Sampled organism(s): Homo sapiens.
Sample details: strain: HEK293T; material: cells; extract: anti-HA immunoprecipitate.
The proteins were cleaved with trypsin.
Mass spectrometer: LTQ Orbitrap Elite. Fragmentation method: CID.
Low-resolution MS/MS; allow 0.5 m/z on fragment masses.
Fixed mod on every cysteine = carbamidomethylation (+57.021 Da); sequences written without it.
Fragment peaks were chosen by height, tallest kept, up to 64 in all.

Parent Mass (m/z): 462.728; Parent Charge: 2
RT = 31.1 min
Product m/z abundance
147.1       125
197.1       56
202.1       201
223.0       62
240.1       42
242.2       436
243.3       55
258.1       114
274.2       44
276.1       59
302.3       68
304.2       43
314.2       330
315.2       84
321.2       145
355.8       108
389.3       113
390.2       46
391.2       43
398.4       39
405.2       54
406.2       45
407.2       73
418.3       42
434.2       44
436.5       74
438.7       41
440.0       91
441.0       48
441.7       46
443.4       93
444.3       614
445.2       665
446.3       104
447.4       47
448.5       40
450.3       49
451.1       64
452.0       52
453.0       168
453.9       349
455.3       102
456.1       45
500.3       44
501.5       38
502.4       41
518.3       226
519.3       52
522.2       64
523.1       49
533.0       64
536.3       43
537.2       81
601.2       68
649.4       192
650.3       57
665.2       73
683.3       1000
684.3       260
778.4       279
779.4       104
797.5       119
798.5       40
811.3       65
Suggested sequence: IKFEMEQ (prob. 99%)
Mods: none | Elemental formula: C41H65N9O13S | Bonds covered: 6 of 6 | Organism: Homo sapiens | Specificity: one end was not made by the enzyme | Stretches of unproven order: none
What each peak is:
683.3	y5
242.2	b2
453.9	precursor-H2O²⁺
778.4	b6
684.3	y5 isotope
518.3	b4
649.4	b5
147.1	y1
258.1	y2-H2O
389.3	b3
779.4	b6 isotope
407.2	y3
665.2	y5-H2O
811.3	y6
276.1	y2
650.3	b5 isotope
519.3	b4 isotope
500.3	b4-H2O